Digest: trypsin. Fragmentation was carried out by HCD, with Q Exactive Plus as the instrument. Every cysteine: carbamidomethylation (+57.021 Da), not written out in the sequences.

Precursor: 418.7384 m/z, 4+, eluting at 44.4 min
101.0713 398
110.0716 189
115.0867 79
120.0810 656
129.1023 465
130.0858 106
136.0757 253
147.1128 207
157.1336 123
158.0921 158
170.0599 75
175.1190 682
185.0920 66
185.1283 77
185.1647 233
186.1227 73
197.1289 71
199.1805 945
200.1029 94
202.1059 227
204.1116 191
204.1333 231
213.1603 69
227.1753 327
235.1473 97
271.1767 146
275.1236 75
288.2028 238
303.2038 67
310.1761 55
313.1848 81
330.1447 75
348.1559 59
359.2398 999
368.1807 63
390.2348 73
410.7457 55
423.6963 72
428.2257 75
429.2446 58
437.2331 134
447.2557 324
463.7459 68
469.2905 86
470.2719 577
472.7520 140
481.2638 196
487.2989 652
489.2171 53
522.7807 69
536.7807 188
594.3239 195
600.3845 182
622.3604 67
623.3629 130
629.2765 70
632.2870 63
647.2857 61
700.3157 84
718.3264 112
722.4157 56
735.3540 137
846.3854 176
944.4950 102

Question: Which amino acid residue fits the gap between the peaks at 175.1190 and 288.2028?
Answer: Observed difference: 113.0838. Matching residue: leucine or isoleucine (L/I). Residue mass: 113.0841.

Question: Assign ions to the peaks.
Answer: immonium Q = 101.07 | immonium H = 110.07 | internal AL-CO = 157.13 | y1-NH3 = 158.09 | y1 = 175.12 | internal AL = 185.13 | internal IV-CO = 185.16 | a2 = 199.18 | internal AQ = 200.10 | internal IV = 213.16 | b2 = 227.18 | y2-NH3 = 271.18 | internal HH = 275.12 | y2 = 288.20 | internal AQL = 313.18 | y3 = 359.24 | b8-H2O(2+) = 428.23 | b8(2+) = 437.23 | b9-H2O(2+) = 463.75 | y4-H2O = 469.29 | y4-NH3 = 470.27 | b9(2+) = 472.75 | y4 = 487.30 | internal VDHH = 489.22 | b10(2+) = 536.78 | y5 = 600.38 | b9 = 944.50

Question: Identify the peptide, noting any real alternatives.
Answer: LIVDHHGTAQLQALR (secure, 99%)

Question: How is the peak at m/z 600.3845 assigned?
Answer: At m/z 600.3845 the ion is y5, which denotes the last 5 residues (LQALR), charge 1+.

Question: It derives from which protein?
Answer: Integrator complex subunit 3 (INTS3, Q68E01), residues 216 to 230.

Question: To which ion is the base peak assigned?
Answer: The ion y3 accounts for m/z 359.2398: the last 3 residues (ALR), charge 1+.

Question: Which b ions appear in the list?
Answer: b2, b8, b9 and b10.